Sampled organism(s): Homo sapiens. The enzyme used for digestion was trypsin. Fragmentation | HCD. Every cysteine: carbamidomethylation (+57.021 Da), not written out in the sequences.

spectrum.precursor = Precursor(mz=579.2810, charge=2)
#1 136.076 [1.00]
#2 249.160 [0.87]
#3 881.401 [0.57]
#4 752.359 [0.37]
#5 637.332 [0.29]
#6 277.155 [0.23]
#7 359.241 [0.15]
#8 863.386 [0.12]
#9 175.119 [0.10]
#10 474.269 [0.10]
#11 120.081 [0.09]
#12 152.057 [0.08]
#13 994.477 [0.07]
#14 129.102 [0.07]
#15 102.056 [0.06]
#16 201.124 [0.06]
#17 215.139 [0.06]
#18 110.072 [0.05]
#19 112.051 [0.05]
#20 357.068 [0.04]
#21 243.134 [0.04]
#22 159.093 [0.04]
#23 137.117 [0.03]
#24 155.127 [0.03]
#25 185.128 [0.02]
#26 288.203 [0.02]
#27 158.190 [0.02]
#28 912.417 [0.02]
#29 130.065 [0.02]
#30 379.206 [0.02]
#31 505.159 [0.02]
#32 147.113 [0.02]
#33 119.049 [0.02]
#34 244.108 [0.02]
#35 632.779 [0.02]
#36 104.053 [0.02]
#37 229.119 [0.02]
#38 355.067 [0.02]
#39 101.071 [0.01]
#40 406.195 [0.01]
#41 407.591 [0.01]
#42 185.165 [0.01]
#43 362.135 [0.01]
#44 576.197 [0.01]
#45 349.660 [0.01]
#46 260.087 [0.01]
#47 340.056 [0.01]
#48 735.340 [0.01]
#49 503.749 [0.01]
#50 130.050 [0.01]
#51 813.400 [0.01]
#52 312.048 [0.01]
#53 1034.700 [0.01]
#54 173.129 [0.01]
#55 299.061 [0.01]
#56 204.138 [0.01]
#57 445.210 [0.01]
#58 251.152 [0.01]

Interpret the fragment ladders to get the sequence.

From precursor m/z 579.2810 and charge 2+, the neutral mass comes to 1156.547 Da.

y series, read from the C-terminus, starting from water plus a proton (19.018):
y1 175.119: +156.101 = R
y2 288.203: +113.084 = L/I
y3 359.241: +71.038 = A
y4 474.269: +115.028 = D
y5 637.332: +163.063 = Y
y6 752.359: +115.027 = tentatively D
y7 881.401: +129.042 = E
y8 994.477: +113.076 = L/I
Mass difference, last y ion to MH+: 163.08 = Y

b series, N-terminal end first, starting from the mass of a proton (1.007):
b2 277.155: +276.148 = a gap that fits L/I + Y (order open)
b3 406.195: +129.040 = E

The steps fix YLE<gap 115.027>YDALR, where a mass stands for residues that they leave open. Mass does not tell L from I, so L stands for either.

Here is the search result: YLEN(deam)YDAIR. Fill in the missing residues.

- N(deam): calculated 115.027, observed 115.027
The peptide's calculated mass is 1156.540 Da.

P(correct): 99%
Ions assigned:
102.056 → imm(E)
136.076 → imm(Y)
175.119 → y1
185.128 → internal AI
215.139 → internal LE-28
243.134 → internal LE
249.160 → a2
277.155 → b2
288.203 → y2
359.241 → y3
406.195 → b3
474.269 → y4
637.332 → y5
735.340 → y6-17
752.359 → y6
863.386 → y7-18
881.401 → y7
994.477 → y8